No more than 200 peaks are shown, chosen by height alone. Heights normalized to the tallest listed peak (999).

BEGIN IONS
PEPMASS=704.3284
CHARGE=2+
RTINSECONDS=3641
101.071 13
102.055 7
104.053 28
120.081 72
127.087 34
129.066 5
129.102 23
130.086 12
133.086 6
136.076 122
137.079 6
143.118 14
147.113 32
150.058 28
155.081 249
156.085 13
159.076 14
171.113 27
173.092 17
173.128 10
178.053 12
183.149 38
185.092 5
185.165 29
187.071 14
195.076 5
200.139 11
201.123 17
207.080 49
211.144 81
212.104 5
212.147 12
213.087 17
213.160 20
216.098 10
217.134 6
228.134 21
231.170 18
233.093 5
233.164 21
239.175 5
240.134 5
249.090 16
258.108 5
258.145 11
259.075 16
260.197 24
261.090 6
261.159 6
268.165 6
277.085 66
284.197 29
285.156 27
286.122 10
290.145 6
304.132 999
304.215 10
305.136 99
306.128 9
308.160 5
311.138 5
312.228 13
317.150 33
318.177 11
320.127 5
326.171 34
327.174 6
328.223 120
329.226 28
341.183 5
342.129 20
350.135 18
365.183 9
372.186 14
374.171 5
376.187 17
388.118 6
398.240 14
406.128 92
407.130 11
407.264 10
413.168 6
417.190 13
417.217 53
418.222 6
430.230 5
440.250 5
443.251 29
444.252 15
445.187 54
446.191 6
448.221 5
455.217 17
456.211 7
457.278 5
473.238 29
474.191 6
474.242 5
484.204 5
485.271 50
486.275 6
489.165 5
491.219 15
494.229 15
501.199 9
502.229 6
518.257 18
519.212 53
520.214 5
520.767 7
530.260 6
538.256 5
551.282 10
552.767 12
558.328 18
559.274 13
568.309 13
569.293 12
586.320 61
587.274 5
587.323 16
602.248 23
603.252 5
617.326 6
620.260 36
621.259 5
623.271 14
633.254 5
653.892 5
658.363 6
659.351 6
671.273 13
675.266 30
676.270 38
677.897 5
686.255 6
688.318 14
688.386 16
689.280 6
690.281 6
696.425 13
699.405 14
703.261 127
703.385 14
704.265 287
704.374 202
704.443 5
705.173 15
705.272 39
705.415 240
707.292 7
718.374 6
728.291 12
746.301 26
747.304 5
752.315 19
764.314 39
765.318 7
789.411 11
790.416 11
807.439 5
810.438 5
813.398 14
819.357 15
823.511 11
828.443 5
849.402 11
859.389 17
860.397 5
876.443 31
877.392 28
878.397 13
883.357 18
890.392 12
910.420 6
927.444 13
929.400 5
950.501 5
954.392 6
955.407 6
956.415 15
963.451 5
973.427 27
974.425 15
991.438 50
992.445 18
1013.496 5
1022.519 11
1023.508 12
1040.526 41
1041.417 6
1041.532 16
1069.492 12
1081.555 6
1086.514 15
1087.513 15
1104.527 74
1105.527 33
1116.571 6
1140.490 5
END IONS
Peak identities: y1 +M 150.058, y2 +G 207.080, y3 +P 304.132, y4 +L 417.217, b2 +M[+15.9949]E 277.085, b3 +E 406.128, b4 +L 519.212, b5 +T 620.260, b6 +S 707.292, b7 +G 764.314, b8 +L 877.392, b9 +N 991.438, b10 +L 1104.527, y3-18 286.122, b2-64 213.087, b2-18 259.075, b3-64 342.129, b3-18 388.118, b4-64 455.217, b4-18 501.199, b5-18 602.248, b6-18 689.280, b7-18 746.301, b8-64 813.398, b8-18 859.389, b9-64 927.444, b9-18 973.427, b10-64 1040.526, b10-18 1086.514, a2 249.090, a4 491.219, a8 849.402, a9 963.451, internal PG-28 127.087, internal GL-28 143.118, internal PG 155.081, internal GL 171.113, internal LP-28 183.149, internal LN-28 200.139, internal LP 211.144, internal LN 228.134, internal SGL-18 240.134, internal SGL 258.145, internal LPG 268.165, internal GLN 285.156, internal SGLN 372.186, internal GLNL 398.240, imm(E) 102.055, imm(M) 104.053, internal PG 13C 156.085, internal LP 13C 212.147, y3 13C 305.136, b3 13C 407.130, y4 13C 418.222, b4 13C 520.214, b5-18 13C 603.252, b5 13C 621.259, b7-18 13C 747.304, b7 13C 765.318, b8-18 13C 860.397, b8 13C 878.397, b9-18 13C 974.425, b9 13C 992.445, b10-64 13C 1041.532, b10-18 13C 1087.513, b10 13C 1105.527
Leading candidate: M[+15.9949]EELTSGLNLPGM
P(correct): 0.99
Also possible: none in contention
Mods: oxidation on M1; Theoretical neutral mass: 1406.6422 Da; Matched intensity: 50%; Source protein: Nucleoid-associated protein slr1847 (slr1847, P73057); Species: Synechocystis sp.; Measured neutral mass: 1406.642 Da; Order not fixed by the main ion series: M1-E2

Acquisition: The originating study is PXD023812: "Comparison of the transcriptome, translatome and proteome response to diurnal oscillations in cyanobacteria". Taxon: Synechocystis sp. PCC 6803 substr. GT-I. Experimental condition: strain: PCC 6803 substrain GT-I; material: cells; medium: BG-11; setting: turbidostat photobioreactor, artificial day-night light regime, 7% CO2. Enzyme used for proteolysis: trypsin. Peptides were fragmented with HCD and the spectra were recorded on Q Exactive HF.